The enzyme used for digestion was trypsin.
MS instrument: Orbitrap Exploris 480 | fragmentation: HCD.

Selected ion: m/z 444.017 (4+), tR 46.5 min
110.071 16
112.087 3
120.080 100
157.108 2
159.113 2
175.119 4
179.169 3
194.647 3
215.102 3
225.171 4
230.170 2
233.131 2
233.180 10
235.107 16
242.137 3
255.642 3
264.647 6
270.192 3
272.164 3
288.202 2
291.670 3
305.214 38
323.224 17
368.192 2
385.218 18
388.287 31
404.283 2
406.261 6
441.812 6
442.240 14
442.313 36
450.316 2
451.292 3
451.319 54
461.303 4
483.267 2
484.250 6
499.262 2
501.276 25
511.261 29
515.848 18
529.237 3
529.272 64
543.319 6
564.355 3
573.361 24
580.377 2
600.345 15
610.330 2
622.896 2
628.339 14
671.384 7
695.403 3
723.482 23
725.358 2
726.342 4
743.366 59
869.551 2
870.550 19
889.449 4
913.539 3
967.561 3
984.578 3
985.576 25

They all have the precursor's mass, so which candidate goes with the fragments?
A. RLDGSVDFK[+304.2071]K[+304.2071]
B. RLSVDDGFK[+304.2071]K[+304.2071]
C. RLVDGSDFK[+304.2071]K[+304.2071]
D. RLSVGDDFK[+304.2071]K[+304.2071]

It's A: RLDGSVDFK[+304.2071]K[+304.2071]. b and y ions that find a matching peak: 11 for A, 5 for B, 7 for C and 7 for D.

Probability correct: 99%
Assigned peaks: 112.087 R-NH3 immonium; 120.080 F immonium; 215.102 internal VD; 270.192 b(2); 305.214 intact tag; 368.192 b(3)-NH3; 385.218 b(3); 442.240 b(4); 442.313 y(2)²⁺; 451.319 y(1); 501.276 a(5); 511.261 b(5)-H2O; 515.848 y(3)²⁺; 529.272 b(5); 564.355 y(4)-H2O²⁺; 573.361 y(4)²⁺; 580.377 internal FK[+304.2071]; 600.345 a(6); 610.330 b(6)-H2O; 622.896 y(5)²⁺; 628.339 b(6); 695.403 internal DFK[+304.2071]; 725.358 b(7)-H2O; 726.342 b(7)-NH3; 743.366 b(7)